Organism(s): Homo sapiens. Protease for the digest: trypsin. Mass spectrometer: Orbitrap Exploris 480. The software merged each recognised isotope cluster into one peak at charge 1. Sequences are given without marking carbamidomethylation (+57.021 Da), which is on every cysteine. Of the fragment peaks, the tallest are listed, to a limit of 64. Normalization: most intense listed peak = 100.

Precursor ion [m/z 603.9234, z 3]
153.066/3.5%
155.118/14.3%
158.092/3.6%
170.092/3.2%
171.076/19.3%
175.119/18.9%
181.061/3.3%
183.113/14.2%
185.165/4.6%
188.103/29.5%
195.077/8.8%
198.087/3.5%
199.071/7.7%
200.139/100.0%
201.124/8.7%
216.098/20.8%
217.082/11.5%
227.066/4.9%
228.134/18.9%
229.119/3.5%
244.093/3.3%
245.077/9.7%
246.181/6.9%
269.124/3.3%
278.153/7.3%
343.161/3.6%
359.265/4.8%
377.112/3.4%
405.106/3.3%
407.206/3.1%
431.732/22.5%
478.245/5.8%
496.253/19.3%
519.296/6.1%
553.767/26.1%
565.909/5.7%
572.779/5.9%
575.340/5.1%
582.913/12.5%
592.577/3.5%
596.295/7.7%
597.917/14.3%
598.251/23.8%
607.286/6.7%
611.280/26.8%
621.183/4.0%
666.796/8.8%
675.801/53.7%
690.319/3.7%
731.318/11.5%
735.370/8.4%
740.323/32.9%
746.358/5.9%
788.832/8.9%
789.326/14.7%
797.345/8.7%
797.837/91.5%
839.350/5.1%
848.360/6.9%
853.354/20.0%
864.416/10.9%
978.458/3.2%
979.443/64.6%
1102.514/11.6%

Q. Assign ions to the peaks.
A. 175.119 = y1 +R | 407.206 = y3 +MT | 478.245 = y4 +A | 607.286 = y5 +E | 431.732 = y7²⁺ +VR | 496.253 = y8²⁺ +E | 553.767 = y9²⁺ +D | 611.280 = y10²⁺ +D | 675.801 = y11²⁺ +E | 740.323 = y12²⁺ +E | 797.837 = y13²⁺ +N[Deamidated] | 848.360 = y14²⁺ +T | 565.909 = y14³⁺ | 216.098 = b2 +NT | 158.092 = y1-NH3 | 746.358 = y6-NH3 | 666.796 = y11-H2O²⁺ | 731.318 = y12-H2O²⁺ | 788.832 = y13-H2O²⁺ | 789.326 = y13-NH3²⁺ | 839.350 = y14-H2O²⁺ | 198.087 = b2-H2O | 199.071 = b2-NH3 | 188.103 = a2 | 597.917 = precursor-H2O³⁺ | 598.251 = precursor-NH3³⁺ | 201.124 = int(EV-CO) | 217.082 = int(TN[Deamidated]) | 227.066 = int(N[Deamidated]E-H2O) | 229.119 = int(EV) | 245.077 = int(N[Deamidated]E)

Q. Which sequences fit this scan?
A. NTN[Deamidated]EEDDEVREAMTR (0.98)